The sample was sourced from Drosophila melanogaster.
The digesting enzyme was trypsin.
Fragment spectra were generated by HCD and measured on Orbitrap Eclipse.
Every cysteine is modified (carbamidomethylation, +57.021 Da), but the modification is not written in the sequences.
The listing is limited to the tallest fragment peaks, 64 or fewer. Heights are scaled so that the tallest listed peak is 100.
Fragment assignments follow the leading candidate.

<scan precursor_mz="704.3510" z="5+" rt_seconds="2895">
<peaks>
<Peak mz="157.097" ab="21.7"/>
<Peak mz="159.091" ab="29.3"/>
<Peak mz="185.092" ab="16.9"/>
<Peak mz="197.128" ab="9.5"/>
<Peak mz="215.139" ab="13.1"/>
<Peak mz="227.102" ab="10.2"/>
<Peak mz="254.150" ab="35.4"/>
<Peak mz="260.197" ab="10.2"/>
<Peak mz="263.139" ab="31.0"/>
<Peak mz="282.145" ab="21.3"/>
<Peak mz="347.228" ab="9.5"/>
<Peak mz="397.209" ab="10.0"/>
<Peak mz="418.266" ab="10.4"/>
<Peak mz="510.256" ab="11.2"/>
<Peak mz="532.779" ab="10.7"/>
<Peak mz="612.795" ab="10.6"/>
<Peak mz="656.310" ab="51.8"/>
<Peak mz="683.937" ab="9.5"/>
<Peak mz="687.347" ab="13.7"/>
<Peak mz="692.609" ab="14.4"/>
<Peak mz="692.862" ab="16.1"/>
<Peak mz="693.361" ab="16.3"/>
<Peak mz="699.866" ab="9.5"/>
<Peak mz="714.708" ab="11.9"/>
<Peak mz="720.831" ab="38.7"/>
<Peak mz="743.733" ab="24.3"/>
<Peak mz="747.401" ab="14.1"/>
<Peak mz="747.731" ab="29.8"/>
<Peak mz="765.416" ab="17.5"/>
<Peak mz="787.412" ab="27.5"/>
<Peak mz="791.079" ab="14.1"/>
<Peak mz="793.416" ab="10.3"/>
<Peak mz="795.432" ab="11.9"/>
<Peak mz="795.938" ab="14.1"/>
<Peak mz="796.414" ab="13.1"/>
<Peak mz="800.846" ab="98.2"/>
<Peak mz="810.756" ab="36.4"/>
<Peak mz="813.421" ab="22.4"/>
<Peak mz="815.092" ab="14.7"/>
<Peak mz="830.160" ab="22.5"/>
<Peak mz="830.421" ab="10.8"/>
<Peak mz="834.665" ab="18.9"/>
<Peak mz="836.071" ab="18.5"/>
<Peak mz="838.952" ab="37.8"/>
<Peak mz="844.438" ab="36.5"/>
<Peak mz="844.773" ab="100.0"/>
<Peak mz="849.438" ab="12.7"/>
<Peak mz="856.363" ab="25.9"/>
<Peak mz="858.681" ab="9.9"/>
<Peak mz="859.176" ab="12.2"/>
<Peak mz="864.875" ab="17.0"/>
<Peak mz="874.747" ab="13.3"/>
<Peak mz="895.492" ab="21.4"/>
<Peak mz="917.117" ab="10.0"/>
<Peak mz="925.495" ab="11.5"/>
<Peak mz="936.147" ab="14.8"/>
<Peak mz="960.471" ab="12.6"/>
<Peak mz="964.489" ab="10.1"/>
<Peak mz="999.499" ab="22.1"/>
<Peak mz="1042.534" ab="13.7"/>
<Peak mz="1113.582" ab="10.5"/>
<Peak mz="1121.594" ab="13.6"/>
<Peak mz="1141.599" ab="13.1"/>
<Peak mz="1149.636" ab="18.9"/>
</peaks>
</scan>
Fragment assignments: {"260.20": "y2 +IK", "347.23": "y3 +S", "418.27": "y4 +A", "532.78": "y10²⁺", "612.80": "y11²⁺ +C", "656.31": "y12²⁺ +S", "720.83": "y13²⁺ +E", "800.85": "y14²⁺ +C", "864.88": "y15²⁺ +Q", "836.07": "y21³⁺", "917.12": "y23³⁺ +KD", "185.09": "b2 +SP", "1113.58": "b10", "765.42": "b13²⁺ +RLF", "838.95": "b14²⁺ +F", "895.49": "b15²⁺ +L", "693.36": "b17³⁺ +QC", "856.36": "y15-NH3²⁺", "510.26": "b5-H2O", "157.10": "a2"}
Proposed peptide: SPETILQKDTRLFFLQCESCGSRCSVASIK [secure]
Elemental formula: C149H245N43O49S3
Theoretical neutral mass: 3516.7163 Da
Error: +0.6 ppm
Explained intensity: 36%
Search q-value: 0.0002
Protein's organism: Drosophila melanogaster